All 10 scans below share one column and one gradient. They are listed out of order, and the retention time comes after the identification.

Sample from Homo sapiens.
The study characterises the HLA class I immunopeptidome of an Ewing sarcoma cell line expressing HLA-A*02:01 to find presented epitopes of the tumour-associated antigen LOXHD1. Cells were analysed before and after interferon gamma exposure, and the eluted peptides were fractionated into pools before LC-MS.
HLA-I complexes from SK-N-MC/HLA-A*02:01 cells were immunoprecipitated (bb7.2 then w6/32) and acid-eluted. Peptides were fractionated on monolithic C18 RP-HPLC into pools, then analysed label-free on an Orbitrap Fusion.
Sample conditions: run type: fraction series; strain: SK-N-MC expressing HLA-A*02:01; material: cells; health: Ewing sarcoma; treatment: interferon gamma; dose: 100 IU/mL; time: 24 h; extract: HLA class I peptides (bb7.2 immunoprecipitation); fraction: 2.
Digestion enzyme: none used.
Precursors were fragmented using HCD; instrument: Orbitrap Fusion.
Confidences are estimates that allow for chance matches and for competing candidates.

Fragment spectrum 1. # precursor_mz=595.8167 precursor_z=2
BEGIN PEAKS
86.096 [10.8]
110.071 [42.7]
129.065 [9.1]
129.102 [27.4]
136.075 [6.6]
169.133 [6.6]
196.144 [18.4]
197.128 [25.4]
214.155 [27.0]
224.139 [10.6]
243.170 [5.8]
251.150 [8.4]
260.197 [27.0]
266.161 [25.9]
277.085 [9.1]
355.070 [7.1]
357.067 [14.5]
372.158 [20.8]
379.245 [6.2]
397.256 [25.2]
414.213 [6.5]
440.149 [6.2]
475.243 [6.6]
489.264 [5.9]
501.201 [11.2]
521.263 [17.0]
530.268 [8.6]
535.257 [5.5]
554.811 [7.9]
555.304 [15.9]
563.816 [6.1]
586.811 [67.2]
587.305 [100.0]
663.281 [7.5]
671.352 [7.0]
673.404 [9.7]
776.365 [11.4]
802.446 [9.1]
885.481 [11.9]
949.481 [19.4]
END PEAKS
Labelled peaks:
  260.197 y2
  397.256 y3
  673.404 y5
  802.446 y6
  949.481 y7
  475.243 y7^2+
  530.268 b8^2+
  243.170 y2-NH3
  379.245 y3-H2O
  885.481 y7-CH4SO
  224.139 b2-H2O
  372.158 b3-NH3
  501.201 b4-NH3
  663.281 b5-H2O
  776.365 b6-H2O
  521.263 b8-H2O^2+
  214.155 a2
  563.816 prec-CH4SO^2+
  586.811 prec-H2O^2+
  587.305 prec-NH3^2+
  251.150 internal IH
  266.161 internal HK
  277.085 internal M(ox)E
  414.213 internal YIH
  440.149 internal M(ox)EY
  86.096 immonium L/I
  110.071 immonium H
  136.075 immonium Y
Top candidate: QIM(ox)EYIHKI
Confidence: high, 99%
Elution time: 44.1 minutes

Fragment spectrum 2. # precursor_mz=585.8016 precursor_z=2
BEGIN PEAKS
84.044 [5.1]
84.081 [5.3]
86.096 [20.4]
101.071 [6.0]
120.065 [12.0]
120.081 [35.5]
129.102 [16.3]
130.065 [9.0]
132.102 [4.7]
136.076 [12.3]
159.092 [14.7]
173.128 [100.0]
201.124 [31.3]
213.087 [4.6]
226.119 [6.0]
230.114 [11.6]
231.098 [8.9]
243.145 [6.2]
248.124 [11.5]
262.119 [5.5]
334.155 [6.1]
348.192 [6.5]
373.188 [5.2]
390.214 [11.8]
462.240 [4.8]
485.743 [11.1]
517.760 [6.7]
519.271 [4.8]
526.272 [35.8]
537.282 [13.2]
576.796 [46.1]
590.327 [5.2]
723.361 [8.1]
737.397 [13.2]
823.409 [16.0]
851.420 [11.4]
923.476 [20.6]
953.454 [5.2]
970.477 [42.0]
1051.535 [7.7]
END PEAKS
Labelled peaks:
  120.065 y1
  248.124 y2
  823.409 y6
  970.477 y7
  485.743 y7^2+
  201.124 b2
  348.192 b3
  590.327 b5
  737.397 b6
  923.476 b7
  1051.535 b8
  526.272 b8^2+
  230.114 y2-H2O
  231.098 y2-NH3
  953.454 y7-NH3
  517.760 b8-NH3^2+
  173.128 a2
  576.796 prec-H2O^2+
  243.145 internal NK
  262.119 internal FN
  334.155 internal FW
  390.214 internal FNK
  537.282 internal FNKF
  84.044 immonium Q-NH3
  84.081 immonium K-NH3
  86.096 immonium L/I
  101.071 immonium Q
  120.081 immonium F
  159.092 immonium W
Top candidate: SLFNKFWQT
Confidence: high, 99%
Elution time: 83.5 minutes

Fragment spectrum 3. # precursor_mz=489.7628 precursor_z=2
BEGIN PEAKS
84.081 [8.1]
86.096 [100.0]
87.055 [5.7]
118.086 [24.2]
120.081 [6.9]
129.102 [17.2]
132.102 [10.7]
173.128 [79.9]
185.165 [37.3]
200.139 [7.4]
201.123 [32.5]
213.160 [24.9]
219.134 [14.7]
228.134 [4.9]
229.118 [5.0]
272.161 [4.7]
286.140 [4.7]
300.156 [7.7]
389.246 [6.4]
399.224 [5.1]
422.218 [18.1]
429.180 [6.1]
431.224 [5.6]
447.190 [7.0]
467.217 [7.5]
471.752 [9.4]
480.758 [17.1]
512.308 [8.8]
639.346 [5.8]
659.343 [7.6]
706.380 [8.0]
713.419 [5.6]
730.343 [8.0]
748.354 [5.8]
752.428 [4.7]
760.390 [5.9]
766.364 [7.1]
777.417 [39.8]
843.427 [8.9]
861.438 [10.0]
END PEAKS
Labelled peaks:
  118.086 y1
  219.134 y2
  467.217 y4
  766.364 y7
  213.160 b2
  399.224 b4
  512.308 b5
  659.343 b6
  760.390 b7
  861.438 b8
  201.123 y2-H2O
  748.354 y7-H2O
  843.427 b8-H2O
  185.165 a2
  480.758 prec-H2O^2+
  229.118 internal VE
  286.140 internal VEG
  300.156 internal EGL
  447.190 internal EGLM(ox)
  86.096 immonium L/I
Top candidate: IVEGLM(ox)TTV
Confidence: high, 99%
Elution time: 62.3 minutes

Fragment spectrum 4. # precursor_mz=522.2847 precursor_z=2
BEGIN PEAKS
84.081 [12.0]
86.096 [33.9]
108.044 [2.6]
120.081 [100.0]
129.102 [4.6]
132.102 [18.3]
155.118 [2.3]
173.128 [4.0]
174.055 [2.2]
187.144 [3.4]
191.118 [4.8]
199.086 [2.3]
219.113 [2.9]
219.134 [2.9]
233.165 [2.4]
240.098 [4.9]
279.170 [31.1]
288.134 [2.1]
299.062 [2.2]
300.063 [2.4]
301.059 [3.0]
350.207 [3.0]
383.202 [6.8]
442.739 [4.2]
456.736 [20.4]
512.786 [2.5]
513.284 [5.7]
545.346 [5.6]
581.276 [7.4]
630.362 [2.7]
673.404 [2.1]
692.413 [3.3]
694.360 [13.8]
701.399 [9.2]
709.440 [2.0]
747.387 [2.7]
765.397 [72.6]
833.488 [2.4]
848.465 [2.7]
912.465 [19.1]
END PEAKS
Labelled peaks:
  132.102 y1
  279.170 y2
  350.207 y3
  581.276 b5
  694.360 b6
  765.397 b7
  383.202 b7^2+
  912.465 b8
  456.736 b8^2+
  630.362 b6-CH4SO
  701.399 b7-CH4SO
  747.387 b7-H2O
  848.465 b8-CH4SO
  513.284 prec-H2O^2+
  191.118 internal AF-CO
  219.113 internal AF
  84.081 immonium K-NH3
  86.096 immonium L/I
  120.081 immonium F
Top candidate: KM(ox)ASFLAFL
Confidence: high, 99%
Elution time: 92.9 minutes

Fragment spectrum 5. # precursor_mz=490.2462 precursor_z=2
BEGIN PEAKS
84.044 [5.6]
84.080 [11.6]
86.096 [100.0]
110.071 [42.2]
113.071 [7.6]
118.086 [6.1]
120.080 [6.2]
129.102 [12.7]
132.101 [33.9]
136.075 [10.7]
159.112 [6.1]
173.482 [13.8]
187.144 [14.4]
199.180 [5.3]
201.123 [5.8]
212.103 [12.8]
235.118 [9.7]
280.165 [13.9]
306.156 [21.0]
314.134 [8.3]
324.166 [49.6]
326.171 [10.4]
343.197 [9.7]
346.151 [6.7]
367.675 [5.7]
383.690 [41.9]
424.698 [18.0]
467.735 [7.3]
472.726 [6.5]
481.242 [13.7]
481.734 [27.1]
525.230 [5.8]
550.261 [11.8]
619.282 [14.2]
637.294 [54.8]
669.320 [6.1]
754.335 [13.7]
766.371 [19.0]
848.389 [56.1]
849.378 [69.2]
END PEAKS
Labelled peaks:
  132.101 y1
  343.197 y3
  324.166 b3
  550.261 b5
  637.294 b6
  367.675 b7^2+
  848.389 b8
  424.698 b8^2+
  326.171 y3-NH3
  306.156 b3-H2O
  619.282 b6-H2O
  159.112 a2
  481.242 prec-H2O^2+
  481.734 prec-NH3^2+
  212.103 internal PN
  235.118 internal HP
  314.134 internal PES
  525.230 internal PESPN
  84.044 immonium E-H2O
  86.096 immonium L/I
  110.071 immonium H
Top candidate: SVHPESPNL
Confidence: high, 99%
Elution time: 34.9 minutes

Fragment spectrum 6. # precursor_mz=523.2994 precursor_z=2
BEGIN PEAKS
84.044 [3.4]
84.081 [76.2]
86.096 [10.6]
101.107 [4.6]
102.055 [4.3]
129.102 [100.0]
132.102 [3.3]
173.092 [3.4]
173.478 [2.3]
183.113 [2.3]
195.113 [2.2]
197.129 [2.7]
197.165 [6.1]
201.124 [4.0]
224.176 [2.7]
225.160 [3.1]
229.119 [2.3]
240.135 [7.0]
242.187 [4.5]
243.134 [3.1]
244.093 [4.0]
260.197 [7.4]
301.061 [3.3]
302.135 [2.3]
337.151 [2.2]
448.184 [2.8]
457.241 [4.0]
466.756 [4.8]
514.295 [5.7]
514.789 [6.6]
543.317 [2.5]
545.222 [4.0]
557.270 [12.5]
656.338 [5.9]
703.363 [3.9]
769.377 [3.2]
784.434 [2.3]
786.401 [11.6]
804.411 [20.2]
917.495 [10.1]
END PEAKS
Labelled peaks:
  132.102 y1
  260.197 y2
  703.363 y6
  804.411 y7
  917.495 y8
  242.187 b2
  543.317 b5
  786.401 b7
  224.176 b2-H2O
  225.160 b2-NH3
  769.377 b7-NH3
  101.107 a1
  514.295 prec-H2O^2+
  514.789 prec-NH3^2+
  302.135 internal TAE
  84.044 immonium E-H2O
  84.081 immonium K-NH3
  86.096 immonium L/I
  102.055 immonium E
Top candidate: KLTAENEKL
Confidence: high, 99%
Elution time: 27.0 minutes

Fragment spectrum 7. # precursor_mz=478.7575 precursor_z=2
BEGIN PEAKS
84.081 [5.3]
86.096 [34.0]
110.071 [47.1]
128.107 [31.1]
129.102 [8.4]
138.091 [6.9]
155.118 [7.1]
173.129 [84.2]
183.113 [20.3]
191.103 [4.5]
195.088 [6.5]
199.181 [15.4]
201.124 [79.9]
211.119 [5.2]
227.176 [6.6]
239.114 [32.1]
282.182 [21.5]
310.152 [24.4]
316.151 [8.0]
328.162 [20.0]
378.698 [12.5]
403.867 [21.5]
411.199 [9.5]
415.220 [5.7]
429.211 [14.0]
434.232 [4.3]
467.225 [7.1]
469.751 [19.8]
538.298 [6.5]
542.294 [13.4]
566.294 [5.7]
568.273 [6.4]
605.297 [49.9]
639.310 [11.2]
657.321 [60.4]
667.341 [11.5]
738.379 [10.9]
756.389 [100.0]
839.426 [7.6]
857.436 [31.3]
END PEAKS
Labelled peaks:
  191.103 y2
  328.162 y3
  429.211 y4
  542.294 y5
  657.321 y6
  756.389 y7
  378.698 y7^2+
  857.436 y8
  201.124 b2
  415.220 b4
  434.232 b8^2+
  310.152 y3-H2O
  411.199 y4-H2O
  639.310 y6-H2O
  738.379 y7-H2O
  839.426 y8-H2O
  183.113 b2-H2O
  282.182 b3-H2O
  173.129 a2
  469.751 prec-H2O^2+
  211.119 internal TH-CO
  239.114 internal TH
  316.151 internal TVD
  467.225 internal DITH
  86.096 immonium L/I
  110.071 immonium H
Top candidate: VTVDITHTA
Confidence: high, 99%
Elution time: 41.9 minutes

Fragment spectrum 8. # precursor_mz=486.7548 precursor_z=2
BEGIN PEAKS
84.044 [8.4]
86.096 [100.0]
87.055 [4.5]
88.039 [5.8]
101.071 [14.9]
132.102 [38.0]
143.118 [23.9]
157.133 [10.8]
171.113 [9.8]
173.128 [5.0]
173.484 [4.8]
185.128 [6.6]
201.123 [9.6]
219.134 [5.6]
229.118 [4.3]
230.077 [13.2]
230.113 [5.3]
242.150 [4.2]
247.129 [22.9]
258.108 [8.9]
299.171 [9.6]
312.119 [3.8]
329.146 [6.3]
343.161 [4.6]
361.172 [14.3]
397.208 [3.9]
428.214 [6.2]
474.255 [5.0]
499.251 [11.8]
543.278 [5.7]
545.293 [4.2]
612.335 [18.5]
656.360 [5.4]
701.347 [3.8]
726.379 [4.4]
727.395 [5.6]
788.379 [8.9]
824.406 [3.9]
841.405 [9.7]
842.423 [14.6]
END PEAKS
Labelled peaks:
  132.102 y1
  247.129 y2
  361.172 y3
  474.255 y4
  545.293 y5
  171.113 b2
  299.171 b3
  428.214 b4
  499.251 b5
  612.335 b6
  726.379 b7
  841.405 b8
  229.118 y2-H2O
  343.161 y3-H2O
  143.118 a2
  157.133 internal AI-CO
  185.128 internal AI
  230.077 internal ND
  230.113 internal QE-CO
  242.150 internal LQ
  258.108 internal QE
  329.146 internal QEA
  84.044 immonium E-H2O
  86.096 immonium L/I
  87.055 immonium N
  88.039 immonium D
  101.071 immonium Q
Top candidate: GLQEAINDL
Confidence: high, 99%
Elution time: 78.3 minutes

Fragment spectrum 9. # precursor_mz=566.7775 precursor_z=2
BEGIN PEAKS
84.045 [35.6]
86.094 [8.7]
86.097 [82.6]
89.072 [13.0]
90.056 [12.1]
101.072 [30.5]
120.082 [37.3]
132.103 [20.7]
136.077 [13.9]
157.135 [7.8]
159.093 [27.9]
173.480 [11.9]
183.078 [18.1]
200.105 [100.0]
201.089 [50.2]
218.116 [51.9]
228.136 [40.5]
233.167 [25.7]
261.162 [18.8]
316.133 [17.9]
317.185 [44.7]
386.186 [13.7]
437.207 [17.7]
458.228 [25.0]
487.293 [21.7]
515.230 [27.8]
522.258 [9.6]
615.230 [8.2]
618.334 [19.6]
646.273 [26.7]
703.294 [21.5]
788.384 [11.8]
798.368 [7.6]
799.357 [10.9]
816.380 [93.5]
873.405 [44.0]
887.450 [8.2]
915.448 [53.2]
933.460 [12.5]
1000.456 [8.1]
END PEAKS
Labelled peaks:
  90.056 y1
  218.116 y2
  317.185 y3
  487.293 y5
  618.334 y6
  933.460 y8
  200.105 b2
  386.186 b3
  515.230 b4
  646.273 b5
  703.294 b6
  816.380 b7
  915.448 b8
  201.089 y2-NH3
  183.078 b2-NH3
  798.368 b7-H2O
  799.357 b7-NH3
  788.384 a7
  887.450 a8
  228.136 internal VQ
  316.133 internal WE
  84.045 immonium E-H2O
  86.097 immonium L/I
  101.072 immonium Q
  159.093 immonium W
Top candidate: AQWEMGIVQA
Confidence: high, 99%
Elution time: 83.1 minutes

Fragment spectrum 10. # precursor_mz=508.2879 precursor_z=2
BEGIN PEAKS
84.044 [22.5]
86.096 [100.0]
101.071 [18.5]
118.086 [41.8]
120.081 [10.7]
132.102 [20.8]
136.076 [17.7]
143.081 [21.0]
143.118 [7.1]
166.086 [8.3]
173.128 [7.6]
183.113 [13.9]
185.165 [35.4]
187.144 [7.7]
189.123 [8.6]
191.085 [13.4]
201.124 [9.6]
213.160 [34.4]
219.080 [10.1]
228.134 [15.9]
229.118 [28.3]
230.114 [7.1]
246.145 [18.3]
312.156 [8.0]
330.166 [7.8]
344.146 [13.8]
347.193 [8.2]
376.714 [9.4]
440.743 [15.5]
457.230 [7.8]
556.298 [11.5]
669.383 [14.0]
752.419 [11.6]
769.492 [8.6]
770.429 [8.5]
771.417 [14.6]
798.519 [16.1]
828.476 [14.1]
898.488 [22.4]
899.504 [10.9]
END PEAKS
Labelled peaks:
  118.086 y1
  246.145 y2
  347.193 y3
  213.160 b2
  556.298 b5
  669.383 b6
  770.429 b7
  898.488 b8
  228.134 y2-H2O
  229.118 y2-NH3
  330.166 y3-NH3
  752.419 b7-H2O
  185.165 a2
  230.114 internal TQ
  344.146 internal VED
  457.230 internal LVED
  84.044 immonium E-H2O
  86.096 immonium L/I
  101.071 immonium Q
Top candidate: VLVEDLTQV
Confidence: high, 99%
Elution time: 81.9 minutes